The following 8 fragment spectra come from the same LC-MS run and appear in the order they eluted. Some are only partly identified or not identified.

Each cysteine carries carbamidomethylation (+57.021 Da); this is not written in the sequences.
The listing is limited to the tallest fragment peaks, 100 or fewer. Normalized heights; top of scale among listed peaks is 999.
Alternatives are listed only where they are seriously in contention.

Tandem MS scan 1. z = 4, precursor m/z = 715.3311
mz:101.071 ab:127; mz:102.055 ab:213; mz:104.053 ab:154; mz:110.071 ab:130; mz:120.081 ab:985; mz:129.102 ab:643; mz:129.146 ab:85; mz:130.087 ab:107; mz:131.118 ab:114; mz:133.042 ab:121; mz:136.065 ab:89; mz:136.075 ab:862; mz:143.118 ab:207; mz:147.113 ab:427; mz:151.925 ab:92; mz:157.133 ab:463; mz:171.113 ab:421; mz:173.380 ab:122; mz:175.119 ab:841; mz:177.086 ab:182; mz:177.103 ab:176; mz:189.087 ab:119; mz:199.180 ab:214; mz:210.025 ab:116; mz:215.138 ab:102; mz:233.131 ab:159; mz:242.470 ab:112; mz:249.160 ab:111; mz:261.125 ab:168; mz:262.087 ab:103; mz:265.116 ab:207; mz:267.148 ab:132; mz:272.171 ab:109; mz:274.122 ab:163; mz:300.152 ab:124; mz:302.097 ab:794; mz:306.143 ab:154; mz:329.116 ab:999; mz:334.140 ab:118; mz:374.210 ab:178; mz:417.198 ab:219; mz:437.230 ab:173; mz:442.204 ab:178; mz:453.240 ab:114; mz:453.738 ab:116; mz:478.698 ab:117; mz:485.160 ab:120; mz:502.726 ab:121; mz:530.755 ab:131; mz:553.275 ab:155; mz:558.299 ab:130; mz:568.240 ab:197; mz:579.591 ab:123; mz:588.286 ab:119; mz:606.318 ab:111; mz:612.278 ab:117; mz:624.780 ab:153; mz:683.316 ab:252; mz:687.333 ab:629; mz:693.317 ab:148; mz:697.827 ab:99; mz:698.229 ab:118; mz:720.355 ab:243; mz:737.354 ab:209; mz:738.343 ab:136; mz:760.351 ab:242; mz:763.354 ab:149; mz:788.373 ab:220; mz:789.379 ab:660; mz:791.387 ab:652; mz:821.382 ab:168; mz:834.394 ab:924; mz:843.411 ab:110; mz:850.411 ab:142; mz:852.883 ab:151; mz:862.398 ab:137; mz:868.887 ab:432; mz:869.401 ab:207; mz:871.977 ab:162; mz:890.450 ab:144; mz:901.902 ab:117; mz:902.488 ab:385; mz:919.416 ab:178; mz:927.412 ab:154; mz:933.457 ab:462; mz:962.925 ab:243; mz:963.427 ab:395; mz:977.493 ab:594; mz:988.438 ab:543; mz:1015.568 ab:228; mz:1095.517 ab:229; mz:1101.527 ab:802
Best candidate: FFSHLMAVSTCEDNLQSVADNDKTK at M+1 [90%]
Peak identities: 101.071 immonium Q; 102.055 immonium E; 104.053 immonium M; 110.071 immonium H; 120.081 immonium F; 129.102 y1-H2O; 130.087 y1-NH3; 133.042 immonium C(cam); 147.113 y1; 267.148 a2; 553.275 y10 2+; 579.591 y15 3+; 720.355 y6; 763.354 b6; 791.387 y7; 834.394 b7; 868.887 y15 2+; 890.450 y8; 919.416 y16 2+; 933.457 b8; 962.925 y17 2+; 963.427 y17 2+ isotope; 977.493 y9

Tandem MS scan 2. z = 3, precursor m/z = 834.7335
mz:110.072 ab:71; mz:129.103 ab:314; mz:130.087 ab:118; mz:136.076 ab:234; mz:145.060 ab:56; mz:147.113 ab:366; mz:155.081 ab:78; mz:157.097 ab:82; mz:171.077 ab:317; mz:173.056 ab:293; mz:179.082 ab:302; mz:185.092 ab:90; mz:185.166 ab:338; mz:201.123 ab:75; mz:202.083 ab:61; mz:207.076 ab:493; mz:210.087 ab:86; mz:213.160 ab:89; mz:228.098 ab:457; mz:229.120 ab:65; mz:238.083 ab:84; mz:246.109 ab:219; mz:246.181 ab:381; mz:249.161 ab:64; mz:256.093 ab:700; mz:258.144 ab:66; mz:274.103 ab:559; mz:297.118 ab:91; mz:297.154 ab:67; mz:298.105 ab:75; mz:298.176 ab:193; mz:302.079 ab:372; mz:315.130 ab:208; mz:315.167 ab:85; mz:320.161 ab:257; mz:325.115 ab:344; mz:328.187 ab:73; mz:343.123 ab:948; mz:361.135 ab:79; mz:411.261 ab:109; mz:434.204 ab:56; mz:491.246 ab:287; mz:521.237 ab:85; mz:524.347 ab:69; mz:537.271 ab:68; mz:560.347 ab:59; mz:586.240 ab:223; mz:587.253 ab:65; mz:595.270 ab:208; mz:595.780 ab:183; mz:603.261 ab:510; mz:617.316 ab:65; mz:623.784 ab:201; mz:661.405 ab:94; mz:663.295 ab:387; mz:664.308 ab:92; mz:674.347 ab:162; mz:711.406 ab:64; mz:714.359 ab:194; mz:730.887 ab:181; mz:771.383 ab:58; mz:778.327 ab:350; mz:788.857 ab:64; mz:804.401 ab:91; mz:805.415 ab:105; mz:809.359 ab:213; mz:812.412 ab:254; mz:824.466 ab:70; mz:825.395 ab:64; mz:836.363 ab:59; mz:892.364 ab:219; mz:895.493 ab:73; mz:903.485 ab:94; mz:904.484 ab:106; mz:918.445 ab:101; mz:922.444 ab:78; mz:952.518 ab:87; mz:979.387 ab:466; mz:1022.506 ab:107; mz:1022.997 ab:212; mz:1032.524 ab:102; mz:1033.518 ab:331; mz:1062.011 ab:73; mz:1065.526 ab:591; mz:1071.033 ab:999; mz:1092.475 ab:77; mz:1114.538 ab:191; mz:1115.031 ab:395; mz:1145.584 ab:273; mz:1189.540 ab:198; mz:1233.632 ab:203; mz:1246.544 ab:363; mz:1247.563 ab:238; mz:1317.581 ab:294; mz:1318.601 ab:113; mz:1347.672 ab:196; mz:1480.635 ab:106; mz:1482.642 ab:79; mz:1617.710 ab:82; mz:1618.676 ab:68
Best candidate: DGTSPSLLIHYAGPLSNN(+0.98)GDSQEK at M+1 [90%]
Peak identities: 110.072 immonium H; 129.103 y1-H2O; 130.087 y1-NH3; 136.076 immonium Y; 145.060 a2; 147.113 y1; 155.081 int. GP; 157.097 int. SP-CO; 173.056 b2; 185.092 int. SP; 201.123 int. SL; 202.083 int. SN; 246.109 a3; 256.093 b3-H2O; 258.144 y2-H2O; 274.103 b3; 297.154 int. LSN-H2O; 298.176 int. PSL; 315.167 int. LSN; 343.123 b4-H2O; 361.135 b4; 411.261 int. PSLL; 491.246 y4; 524.347 int. PSLLI; 595.270 y11 2+; 623.784 y12 2+; 661.405 int. PSLLIH; 663.295 y6; 771.383 b8; 778.327 y7; 805.415 b16 2+; 809.359 y15 2+; 892.364 y8; 922.444 y17 2+; 979.387 y9; 1022.506 y19 2+; 1062.011 y20-H2O 2+; 1071.033 y20 2+; 1092.475 y10; 1114.538 y21 2+; 1115.031 y21 2+ isotope; 1189.540 y11; 1246.544 y12; 1317.581 y13; 1480.635 y14; 1617.710 y15

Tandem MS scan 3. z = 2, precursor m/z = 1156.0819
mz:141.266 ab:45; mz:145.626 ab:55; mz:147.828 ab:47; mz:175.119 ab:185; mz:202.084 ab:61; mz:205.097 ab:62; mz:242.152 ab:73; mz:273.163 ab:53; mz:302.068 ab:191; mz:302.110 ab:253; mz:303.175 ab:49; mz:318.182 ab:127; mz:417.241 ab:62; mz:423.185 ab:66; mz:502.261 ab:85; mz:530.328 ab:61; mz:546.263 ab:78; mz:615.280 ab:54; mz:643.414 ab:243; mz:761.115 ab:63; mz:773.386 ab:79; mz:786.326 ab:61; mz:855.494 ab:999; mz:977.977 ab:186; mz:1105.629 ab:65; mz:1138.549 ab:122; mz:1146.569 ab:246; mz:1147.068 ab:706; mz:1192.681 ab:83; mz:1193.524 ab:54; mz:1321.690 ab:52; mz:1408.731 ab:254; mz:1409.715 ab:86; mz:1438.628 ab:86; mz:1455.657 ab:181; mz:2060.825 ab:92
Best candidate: QLCEANSVSESHIPDILLER at M+1 [99%]
Peak identities: 175.119 y1; 242.152 b2; 417.241 y3; 530.328 y4; 643.414 y5; 855.494 y7; 1105.629 y9; 1146.569 parent-H2O 2+; 1147.068 parent-NH3 2+; 1192.681 y10; 1321.690 y11; 1408.731 y12; 1438.628 b13-NH3; 1455.657 b13

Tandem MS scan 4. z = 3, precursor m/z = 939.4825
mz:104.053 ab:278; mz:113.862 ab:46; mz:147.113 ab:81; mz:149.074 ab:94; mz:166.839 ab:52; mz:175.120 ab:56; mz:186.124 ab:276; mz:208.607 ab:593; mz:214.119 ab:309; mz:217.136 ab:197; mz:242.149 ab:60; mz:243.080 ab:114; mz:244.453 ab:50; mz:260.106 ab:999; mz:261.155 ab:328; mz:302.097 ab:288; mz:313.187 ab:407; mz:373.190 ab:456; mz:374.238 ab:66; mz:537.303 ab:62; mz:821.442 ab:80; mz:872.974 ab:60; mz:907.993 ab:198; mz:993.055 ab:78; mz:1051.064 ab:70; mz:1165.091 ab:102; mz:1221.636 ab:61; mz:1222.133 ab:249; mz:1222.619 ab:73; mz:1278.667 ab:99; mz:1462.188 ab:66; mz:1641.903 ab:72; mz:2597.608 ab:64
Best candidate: MQILDDDGLATPGEIIRPNDIYINK at M+2 [80%]; or MQILDDDGLATPGEIIRPN(+0.98)DIYINK at M+1 [10%]
The extra dalton could be deamidation or an isotope peak.
Protein match: DNA-directed RNA polymerase III subunit 2 (NRPC2, F4KD38)
Protein positions: 825-849
Peak identities (best match): 104.053 immonium M; 147.113 y1; 242.149 int. QI; 243.080 b2-NH3; 260.106 b2; 261.155 y2; 373.190 b3; 374.238 y3; 537.303 y4; 821.442 y14 2+; 1165.091 y21 2+; 1221.636 y22 2+; 1222.133 y22 2+ isotope; 1641.903 y14

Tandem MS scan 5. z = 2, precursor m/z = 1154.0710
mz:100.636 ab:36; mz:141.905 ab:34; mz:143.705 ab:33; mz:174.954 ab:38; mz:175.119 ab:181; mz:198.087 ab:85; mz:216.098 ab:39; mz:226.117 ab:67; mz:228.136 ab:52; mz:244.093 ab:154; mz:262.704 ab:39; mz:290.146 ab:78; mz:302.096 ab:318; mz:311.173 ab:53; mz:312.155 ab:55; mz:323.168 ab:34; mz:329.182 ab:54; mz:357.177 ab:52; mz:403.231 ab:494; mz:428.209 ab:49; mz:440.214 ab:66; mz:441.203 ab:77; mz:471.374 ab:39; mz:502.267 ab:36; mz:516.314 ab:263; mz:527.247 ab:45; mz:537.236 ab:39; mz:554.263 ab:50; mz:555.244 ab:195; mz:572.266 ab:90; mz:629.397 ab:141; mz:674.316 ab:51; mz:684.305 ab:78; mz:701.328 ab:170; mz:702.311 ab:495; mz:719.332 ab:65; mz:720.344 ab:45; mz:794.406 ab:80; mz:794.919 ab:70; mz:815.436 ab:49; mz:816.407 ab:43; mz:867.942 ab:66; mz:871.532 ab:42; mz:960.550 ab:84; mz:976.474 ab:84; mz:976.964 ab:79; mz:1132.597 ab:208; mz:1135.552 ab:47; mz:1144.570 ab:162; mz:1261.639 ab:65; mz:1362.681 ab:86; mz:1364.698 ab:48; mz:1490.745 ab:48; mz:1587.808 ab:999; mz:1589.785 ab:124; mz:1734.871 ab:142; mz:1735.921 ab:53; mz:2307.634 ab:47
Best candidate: QSIENFPQTETCELLILDR at M+1 [99%]
Peak identities: 175.119 y1; 198.087 b2-H2O; 216.098 b2; 226.117 int. PQ; 244.093 int. EN; 290.146 y2; 311.173 b3-H2O; 312.155 b3-NH3; 329.182 b3; 357.177 int. IEN; 403.231 y3; 440.214 b4-H2O; 441.203 b4-NH3; 516.314 y4; 554.263 b5-H2O; 555.244 b5-NH3; 572.266 b5; 629.397 y5; 701.328 b6-H2O; 702.311 b6-NH3; 719.332 b6; 794.406 y13 2+; 867.942 y14 2+; 871.532 y7; 1132.597 y9; 1144.570 parent-H2O 2+; 1261.639 y10; 1362.681 y11; 1490.745 y12; 1587.808 y13; 1734.871 y14

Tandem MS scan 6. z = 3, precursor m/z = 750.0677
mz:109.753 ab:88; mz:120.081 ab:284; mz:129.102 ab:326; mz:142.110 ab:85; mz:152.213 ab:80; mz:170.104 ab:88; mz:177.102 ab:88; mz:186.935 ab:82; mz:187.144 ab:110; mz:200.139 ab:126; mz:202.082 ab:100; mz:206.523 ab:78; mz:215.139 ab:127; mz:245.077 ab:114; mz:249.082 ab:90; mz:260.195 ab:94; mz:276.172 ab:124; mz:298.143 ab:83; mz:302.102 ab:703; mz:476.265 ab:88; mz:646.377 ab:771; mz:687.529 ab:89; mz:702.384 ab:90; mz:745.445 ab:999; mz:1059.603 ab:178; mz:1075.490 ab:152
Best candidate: AKM(+15.99)ELLEDELSNIVGLSELK at M+1 [90%]
Peak identities: 129.102 y1-H2O; 200.139 b2; 202.082 int. SN; 245.077 int. ED; 260.195 y2; 476.265 y4; 646.377 y6; 702.384 b6; 745.445 y7; 1059.603 y10; 1075.490 b9

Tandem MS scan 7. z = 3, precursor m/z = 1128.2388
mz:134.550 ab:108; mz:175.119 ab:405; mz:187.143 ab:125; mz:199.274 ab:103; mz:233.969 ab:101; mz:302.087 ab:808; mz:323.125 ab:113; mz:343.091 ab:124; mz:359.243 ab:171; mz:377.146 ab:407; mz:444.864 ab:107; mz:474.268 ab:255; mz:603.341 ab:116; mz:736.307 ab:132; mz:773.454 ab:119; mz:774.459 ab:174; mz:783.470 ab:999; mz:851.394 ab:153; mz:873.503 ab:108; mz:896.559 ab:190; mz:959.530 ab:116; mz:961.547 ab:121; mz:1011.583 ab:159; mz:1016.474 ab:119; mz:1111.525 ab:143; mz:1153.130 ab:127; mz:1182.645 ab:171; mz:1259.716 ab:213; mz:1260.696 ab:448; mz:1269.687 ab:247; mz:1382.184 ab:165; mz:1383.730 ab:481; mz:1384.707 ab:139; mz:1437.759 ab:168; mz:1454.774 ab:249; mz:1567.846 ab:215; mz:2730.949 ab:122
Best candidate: LNDENGQLMGVDTSNLLIANSGNDLPVIDLAR at M+1 [85%]
Protein match: Damage-control phosphatase ARMT1-like metal-binding domain-containing protein (At4g35360, A0A654FVS7)
Protein positions: 269-300
Peak identities: 175.119 y1; 359.243 y3; 474.268 y4; 783.470 y7; 896.559 y8; 1011.583 y9; 1182.645 y11; 1269.687 y12; 1383.730 y13; 1437.759 y14-NH3; 1454.774 y14; 1567.846 y15

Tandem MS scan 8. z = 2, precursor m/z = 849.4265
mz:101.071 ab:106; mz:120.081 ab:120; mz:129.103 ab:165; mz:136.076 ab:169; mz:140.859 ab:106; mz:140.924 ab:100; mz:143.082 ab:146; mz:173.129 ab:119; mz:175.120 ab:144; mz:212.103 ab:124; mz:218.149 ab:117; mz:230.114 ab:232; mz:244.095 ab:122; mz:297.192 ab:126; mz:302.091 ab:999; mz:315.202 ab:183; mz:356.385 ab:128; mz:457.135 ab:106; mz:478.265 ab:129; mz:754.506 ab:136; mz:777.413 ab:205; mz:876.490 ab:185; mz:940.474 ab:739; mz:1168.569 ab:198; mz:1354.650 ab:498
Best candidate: AASLGEEVYDALM(+15.99)LAK at M+1 [99%]
Peak identities: 129.103 y1-H2O; 136.076 immonium Y; 143.082 b2; 212.103 b3-H2O; 218.149 y2; 230.114 b3; 478.265 y4; 777.413 y7; 940.474 y8; 1168.569 y10; 1354.650 y12

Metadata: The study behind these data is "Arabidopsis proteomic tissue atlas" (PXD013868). The sample originates from Arabidopsis thaliana. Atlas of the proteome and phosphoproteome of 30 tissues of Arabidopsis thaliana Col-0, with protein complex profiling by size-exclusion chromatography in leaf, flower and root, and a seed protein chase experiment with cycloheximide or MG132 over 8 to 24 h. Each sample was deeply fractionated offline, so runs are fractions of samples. The peptides result from digestion with trypsin. Mass spectrometer Q Exactive HF, fragmentation HCD.